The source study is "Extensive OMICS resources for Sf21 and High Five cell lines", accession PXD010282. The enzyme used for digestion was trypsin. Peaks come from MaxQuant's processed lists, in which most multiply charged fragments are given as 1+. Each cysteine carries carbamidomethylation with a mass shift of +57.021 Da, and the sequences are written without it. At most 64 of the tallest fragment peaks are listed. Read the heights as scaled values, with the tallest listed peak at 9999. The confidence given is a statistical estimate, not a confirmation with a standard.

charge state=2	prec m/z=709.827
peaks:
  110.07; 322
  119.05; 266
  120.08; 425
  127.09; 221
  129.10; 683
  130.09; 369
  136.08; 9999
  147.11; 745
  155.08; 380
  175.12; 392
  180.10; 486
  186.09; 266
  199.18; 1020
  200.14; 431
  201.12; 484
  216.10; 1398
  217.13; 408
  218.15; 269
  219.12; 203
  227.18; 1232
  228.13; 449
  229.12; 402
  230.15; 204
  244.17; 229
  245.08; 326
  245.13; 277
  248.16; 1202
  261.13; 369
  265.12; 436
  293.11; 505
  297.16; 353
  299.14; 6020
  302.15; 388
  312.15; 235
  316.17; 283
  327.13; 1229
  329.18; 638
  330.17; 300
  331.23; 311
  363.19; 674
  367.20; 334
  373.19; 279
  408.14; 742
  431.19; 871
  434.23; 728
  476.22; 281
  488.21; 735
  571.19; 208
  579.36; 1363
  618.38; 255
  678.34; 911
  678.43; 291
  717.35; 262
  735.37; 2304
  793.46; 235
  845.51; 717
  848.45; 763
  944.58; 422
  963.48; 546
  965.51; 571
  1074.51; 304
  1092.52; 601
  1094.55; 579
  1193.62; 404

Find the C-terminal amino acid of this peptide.
K (lysine).

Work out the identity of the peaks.
y1 +K = 147.11; y2 +T = 248.16; y3 +D = 363.19; y4 +A = 434.23; y6 +PF = 678.34; y7 +G = 735.37; y8 +I = 848.45; y9 +D = 963.48; y10 +E = 1092.52; b2 +YY = 327.13; y1-H2O = 129.10; y1-NH3 = 130.09; y2-H2O = 230.15; y10-H2O = 1074.51; a2 = 299.14; int GP-CO = 127.09; int GP = 155.08; int DI-CO = 201.12; int PF-CO = 217.13; int DI = 229.12; int ED = 245.08; int PF = 245.13; int YE-CO = 265.12; int YE = 293.11; int GPF = 302.15; int PFA = 316.17; int GPFA = 373.19; int YED = 408.14; int PFAD = 431.19; immonium F = 120.08; immonium Y = 136.08

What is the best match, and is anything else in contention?
YYEDIGPFADTK - very strong

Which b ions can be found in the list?
b2.

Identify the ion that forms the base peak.
The peak at m/z 136.08 is immonium Y: the immonium ion of tyrosine.

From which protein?
DnaJ homolog subfamily C member 13 isoform X1 (LOC118265857, A0A9R0DP39, Spodoptera frugiperda), residues 883 to 894; the same sequence is also encoded elsewhere (other genes: 1).